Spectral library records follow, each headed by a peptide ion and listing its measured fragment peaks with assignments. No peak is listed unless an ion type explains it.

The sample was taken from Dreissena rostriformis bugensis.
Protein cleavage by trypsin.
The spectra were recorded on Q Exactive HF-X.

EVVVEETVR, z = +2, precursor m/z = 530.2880
102.06 = 18 = a1
158.09 = 4 = y1-NH3
175.12 = 33 = y1
201.12 = 83 = a2
211.11 = 14 = b2-H2O
229.12 = 51 = b2
274.19 = 4 = y2
310.18 = 14 = b3-H2O
358.21 = 4 = y3-NH3
375.24 = 17 = y3
504.28 = 34 = y4
616.30 = 6 = y5-NH3
633.32 = 100 = y5
732.39 = 90 = y6
831.46 = 77 = y7
Estimated probability: 0.99

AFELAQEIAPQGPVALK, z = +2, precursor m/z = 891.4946
101.07 = 3 = imm(Q)
120.08 = 16 = imm(F)
129.10 = 12 = y1-H2O
130.09 = 5 = y1-NH3
143.12 = 5 = VA-CO internal
147.11 = 9 = y1
171.11 = 4 = VA internal
185.13 = 5 = LA internal
191.12 = 19 = a2
200.10 = 6 = AQ internal
215.14 = 4 = EL-CO internal
219.11 = 34 = b2
226.12 = 6 = PQ internal
243.13 = 6 = EL internal
258.11 = 7 = QE internal
260.20 = 8 = y2
277.12 = 8 = FE internal
296.16 = 3 = ELA-H2O internal
313.19 = 6 = LAQ internal
314.17 = 3 = ELA internal
325.19 = 3 = GPVA internal
329.15 = 8 = AQE internal
331.24 = 7 = y3
348.16 = 42 = b3
371.19 = 3 = QEI internal
390.20 = 6 = FEL internal
433.24 = 4 = a4
442.23 = 8 = ELAQ internal
461.24 = 16 = b4
479.26 = 9 = PQGPV internal
504.28 = 5 = a5
527.36 = 10 = y5
532.28 = 12 = b5
550.30 = 12 = PQGPVA internal
584.38 = 24 = y6
616.86 = 3 = y12-H2O++
643.31 = 3 = b6-NH3
660.34 = 3 = b6
712.43 = 4 = y7
772.35 = 4 = b7-NH3
789.38 = 9 = b7
809.49 = 100 = y8
880.53 = 44 = y9
902.47 = 3 = b8
993.62 = 22 = y10
1122.65 = 17 = y11
1233.68 = 9 = y12-NH3
1250.72 = 13 = y12
1321.76 = 10 = y13
Estimated probability: 0.99

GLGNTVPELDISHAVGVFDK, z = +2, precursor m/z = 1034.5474
110.07 = 10 = imm(H)
120.08 = 13 = imm(F)
129.10 = 18 = y1-H2O
143.12 = 6 = a2
147.11 = 16 = y1
171.11 = 12 = b2
228.13 = 8 = b3
255.11 = 17 = GNT-H2O internal
262.14 = 7 = y2
273.12 = 10 = GNT internal
285.16 = 7 = LGN internal
342.18 = 9 = b4
372.19 = 9 = GNTV internal
409.21 = 12 = y3
425.22 = 17 = b5-H2O
426.20 = 9 = b5-NH3
443.23 = 12 = b5
455.21 = 12 = PELD internal
514.30 = 14 = a6
524.28 = 35 = b6-H2O
525.27 = 35 = b6-NH3
542.29 = 17 = b6
565.30 = 13 = y5
664.36 = 17 = y6
735.39 = 15 = y7
763.90 = 28 = y14++
864.44 = 8 = b9-NH3
872.46 = 12 = y8
959.49 = 21 = y9
1026.02 = 8 = prec-NH3++
1072.57 = 11 = y10
1187.61 = 9 = y11
1300.68 = 9 = y12
1526.78 = 100 = y14
Estimated probability: 0.90

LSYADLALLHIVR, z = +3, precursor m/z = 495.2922
110.07 = 16 = imm(H)
136.08 = 100 = imm(Y)
157.13 = 7 = LA-CO internal
173.13 = 38 = a2
175.12 = 27 = y1
185.13 = 6 = LA internal
201.12 = 30 = b2
207.11 = 24 = YA-CO internal
223.11 = 54 = SY-CO internal
229.12 = 14 = DL internal
235.11 = 13 = YA internal
251.10 = 25 = SY internal
251.15 = 12 = LH internal
262.67 = 18 = y4++
274.19 = 13 = y2
300.15 = 28 = ADL internal
350.13 = 26 = YAD internal
364.23 = 10 = LLH internal
371.19 = 11 = ADLA internal
387.27 = 18 = y3
411.27 = 17 = y7++
437.17 = 8 = SYAD internal
467.81 = 9 = y8++
524.33 = 51 = y4
560.84 = 10 = y10++
637.41 = 59 = y5
750.50 = 51 = y6
821.53 = 61 = y7
934.62 = 23 = y8
1049.65 = 30 = y9
1120.68 = 20 = y10
Estimated probability: 0.99